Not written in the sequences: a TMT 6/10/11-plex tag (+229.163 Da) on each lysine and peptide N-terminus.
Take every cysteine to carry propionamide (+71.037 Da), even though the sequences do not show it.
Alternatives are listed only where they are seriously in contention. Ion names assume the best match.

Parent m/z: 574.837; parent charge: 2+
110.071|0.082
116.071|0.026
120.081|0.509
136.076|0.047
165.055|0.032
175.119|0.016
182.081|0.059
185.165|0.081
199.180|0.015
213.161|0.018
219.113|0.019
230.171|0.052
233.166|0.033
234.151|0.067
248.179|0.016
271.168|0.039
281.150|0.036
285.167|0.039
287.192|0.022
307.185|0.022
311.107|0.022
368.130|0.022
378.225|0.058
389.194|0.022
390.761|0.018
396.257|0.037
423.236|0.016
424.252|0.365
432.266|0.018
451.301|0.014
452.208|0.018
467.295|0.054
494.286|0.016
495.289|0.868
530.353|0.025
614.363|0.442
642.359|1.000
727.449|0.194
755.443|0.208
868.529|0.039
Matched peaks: 110.071 (imm H) | 120.081 (imm F) | 136.076 (imm Y) | 182.081 (y1) | 185.165 (internal-LV-CO) | 213.161 (internal-LV) | 219.113 (internal-AF) | 230.171 (intact tag) | 281.150 (y2) | 287.192 (b1) | 378.225 (b5++) | 396.257 (a2) | 424.252 (b2) | 467.295 (a3) | 495.289 (b3) | 614.363 (a4) | 642.359 (b4) | 727.449 (a5) | 755.443 (b5) | 868.529 (b6)
What it could be:
  GHAFILVY	very strong
Monoisotopic mass: 1147.6593 Da; Backbone bonds with an ion: 7 of 7; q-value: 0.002; Measured neutral mass: 1147.659 Da; Cleavage: one end was not made by the enzyme; Stretches of unproven order: none

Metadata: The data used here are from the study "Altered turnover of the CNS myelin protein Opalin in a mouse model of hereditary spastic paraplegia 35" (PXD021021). The material is from Mus musculus. Conditions of this sample: material: brain myelin; mixed conditions: wild type and FA2H knockout at 6, 13 and 17 months. Digestion was done with trypsin. The instrument in this experiment was LTQ Orbitrap Velos. Fragments with a clear isotope pattern were recalculated as singly charged ions.